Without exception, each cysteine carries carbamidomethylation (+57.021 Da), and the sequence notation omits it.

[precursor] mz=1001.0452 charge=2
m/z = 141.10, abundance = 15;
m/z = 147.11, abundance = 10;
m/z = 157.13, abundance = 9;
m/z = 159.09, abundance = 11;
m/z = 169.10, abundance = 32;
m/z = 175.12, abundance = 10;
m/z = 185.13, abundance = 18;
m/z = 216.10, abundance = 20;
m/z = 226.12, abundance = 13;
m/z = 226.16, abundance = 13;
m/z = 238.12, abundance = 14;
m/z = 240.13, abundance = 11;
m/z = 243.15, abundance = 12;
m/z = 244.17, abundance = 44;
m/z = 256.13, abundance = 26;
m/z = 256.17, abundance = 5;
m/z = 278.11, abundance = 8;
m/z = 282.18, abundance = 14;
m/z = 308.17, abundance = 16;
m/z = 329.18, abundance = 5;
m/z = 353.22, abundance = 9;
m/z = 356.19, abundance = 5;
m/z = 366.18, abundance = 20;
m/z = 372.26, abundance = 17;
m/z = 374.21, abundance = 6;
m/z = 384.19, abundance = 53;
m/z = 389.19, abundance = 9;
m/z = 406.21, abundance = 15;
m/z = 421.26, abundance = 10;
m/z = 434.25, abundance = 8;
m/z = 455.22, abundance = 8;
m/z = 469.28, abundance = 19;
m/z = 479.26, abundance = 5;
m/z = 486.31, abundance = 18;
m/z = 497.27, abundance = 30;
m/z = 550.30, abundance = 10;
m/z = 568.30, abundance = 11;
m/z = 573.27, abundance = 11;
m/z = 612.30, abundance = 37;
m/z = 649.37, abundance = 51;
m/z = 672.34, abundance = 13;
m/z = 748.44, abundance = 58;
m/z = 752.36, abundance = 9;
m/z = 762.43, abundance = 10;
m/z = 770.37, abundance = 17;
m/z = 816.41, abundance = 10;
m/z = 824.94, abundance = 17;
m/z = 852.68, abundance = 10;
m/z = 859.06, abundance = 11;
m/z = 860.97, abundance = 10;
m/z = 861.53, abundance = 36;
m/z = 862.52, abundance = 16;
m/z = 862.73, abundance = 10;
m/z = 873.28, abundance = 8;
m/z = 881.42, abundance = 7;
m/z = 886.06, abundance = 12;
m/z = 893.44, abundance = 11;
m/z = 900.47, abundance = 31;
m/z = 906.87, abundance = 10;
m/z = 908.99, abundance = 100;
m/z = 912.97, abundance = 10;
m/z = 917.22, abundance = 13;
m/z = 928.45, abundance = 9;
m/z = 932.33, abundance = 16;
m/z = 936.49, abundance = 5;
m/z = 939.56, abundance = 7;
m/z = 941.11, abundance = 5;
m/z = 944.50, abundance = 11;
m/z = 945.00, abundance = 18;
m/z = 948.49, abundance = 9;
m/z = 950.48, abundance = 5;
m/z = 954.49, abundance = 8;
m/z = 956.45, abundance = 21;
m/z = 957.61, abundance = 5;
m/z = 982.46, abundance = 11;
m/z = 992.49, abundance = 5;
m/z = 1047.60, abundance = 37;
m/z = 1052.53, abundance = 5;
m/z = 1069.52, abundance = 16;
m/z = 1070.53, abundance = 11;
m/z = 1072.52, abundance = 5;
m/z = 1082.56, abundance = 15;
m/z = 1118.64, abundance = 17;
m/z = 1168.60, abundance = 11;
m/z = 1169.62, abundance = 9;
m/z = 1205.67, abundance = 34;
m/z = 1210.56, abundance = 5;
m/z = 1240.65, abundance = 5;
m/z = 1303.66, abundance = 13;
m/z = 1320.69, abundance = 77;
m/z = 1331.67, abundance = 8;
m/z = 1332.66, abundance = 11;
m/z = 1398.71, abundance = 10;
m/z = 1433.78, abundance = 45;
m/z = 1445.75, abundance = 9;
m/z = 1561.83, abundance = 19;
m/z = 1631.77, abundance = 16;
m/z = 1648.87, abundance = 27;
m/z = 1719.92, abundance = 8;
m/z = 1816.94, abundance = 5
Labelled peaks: y1+ +K = 147.11, y2+ +P = 244.17, y3+ +K = 372.26, y4+ +N = 486.31, y5+ +Y = 649.37, y6+ +V = 748.44, y7+ +I = 861.53, y8+ +W = 1047.60, y9+ +A = 1118.64, y10+ +S = 1205.67, y11+ +D = 1320.69, y12+ +I = 1433.78, y13+ +Q = 1561.83, y14+ +S = 1648.87, y14++ = 824.94, y15+ +A = 1719.92, y16++ +P = 908.99, y17++ +A = 944.50, b2+ +IA = 185.13, b3+ +P = 282.18, b4+ +A = 353.22, b6+ +SQ = 568.30, b10+ = 954.49, y2-H2O+ = 226.16, y4-NH3+ = 469.28, y11-NH3+ = 1303.66, y16-NH3++ = 900.47, b6-H2O+ = 550.30, b10-H2O+ = 936.49, a2+ = 157.13, int. AP-CO = 141.10, int. AP = 169.10, int. SQ = 216.10, int. PAS-H2O = 238.12, int. APA = 240.13, int. NK = 243.15, int. PAS = 256.13, int. YN = 278.11, int. SQI = 329.18, int. PASQ = 384.19, int. YNK = 406.21, int. PASQI = 497.27, int. PASQID = 612.30, Imm-W = 159.09, y17++ iso1 = 945.00
Best match: IAPASQIDSAWIVYNKPK
P(correct): 99%
Modifications: none; Elemental formula: C93H145N23O26; Precursor mass error: +1.4 ppm; Intensity explained: 67%; Cleavages seen: 17 of 17; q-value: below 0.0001; Protein match: Anaphase-promoting complex subunit 1 (ANAPC1, Q9H1A4); Position in protein: 1147-1164; Stretches of unproven order: none

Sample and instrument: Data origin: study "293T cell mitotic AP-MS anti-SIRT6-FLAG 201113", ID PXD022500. Species sampled: Homo sapiens. Experimental condition: strain: HEK293T; material: cells; treatment: paclitaxel (mitotic arrest); time: mitosis; medium: DMEM with 10% fetal bovine serum; extract: anti-FLAG immunoprecipitation, in-gel digest. Proteins were digested with trypsin. The fragmentation method was HCD, and the measurements were made on Q Exactive HF.